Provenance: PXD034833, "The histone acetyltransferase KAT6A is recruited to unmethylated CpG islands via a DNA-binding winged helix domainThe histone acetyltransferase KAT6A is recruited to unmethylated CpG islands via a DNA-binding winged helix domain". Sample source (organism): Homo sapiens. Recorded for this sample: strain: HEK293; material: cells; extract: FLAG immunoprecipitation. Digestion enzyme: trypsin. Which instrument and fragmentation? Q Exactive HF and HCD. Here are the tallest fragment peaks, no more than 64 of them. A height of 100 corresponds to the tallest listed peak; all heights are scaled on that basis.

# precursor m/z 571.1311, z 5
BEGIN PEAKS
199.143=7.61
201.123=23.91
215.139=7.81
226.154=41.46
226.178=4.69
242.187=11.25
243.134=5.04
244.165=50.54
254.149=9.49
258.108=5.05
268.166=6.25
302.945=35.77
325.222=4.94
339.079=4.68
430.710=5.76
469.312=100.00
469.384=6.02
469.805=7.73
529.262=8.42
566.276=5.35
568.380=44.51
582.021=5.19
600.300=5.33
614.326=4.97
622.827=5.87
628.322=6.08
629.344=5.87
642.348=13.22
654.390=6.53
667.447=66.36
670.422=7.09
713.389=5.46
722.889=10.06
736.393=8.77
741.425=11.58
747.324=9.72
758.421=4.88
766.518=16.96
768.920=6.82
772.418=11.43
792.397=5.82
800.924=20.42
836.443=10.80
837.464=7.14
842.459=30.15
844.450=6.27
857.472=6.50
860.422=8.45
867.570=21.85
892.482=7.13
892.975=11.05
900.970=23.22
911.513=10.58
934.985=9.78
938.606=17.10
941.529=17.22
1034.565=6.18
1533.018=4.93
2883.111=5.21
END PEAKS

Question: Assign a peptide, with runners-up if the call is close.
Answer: SILKLDGDVLM[+15.9949]KDVQEIATVVVPKPK, 99%

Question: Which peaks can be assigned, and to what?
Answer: internal VV = 199.143; b2 = 201.123; internal EI-CO = 215.139; y2-H2O = 226.154; internal LK = 242.187; internal EI = 243.134; y2 = 244.165; internal QE = 258.108; internal VPK = 325.222; y4 = 469.312; y9²⁺ = 469.805; y5 = 568.380; y6 = 667.447; b13²⁺ = 722.889; y7 = 766.518; b14²⁺ = 772.418; b15²⁺ = 836.443; b8 = 842.459; y8 = 867.570; b16²⁺ = 900.970; y9 = 938.606; b9 = 941.529; b19-H2O²⁺ = 1034.565

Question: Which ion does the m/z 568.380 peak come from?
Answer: m/z: 568.380 | Ion: y5 | Description: the last 5 residues (VPKPK), charge 1+

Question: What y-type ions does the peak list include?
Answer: y2, y4, y5, y6, y7, y8 and y9.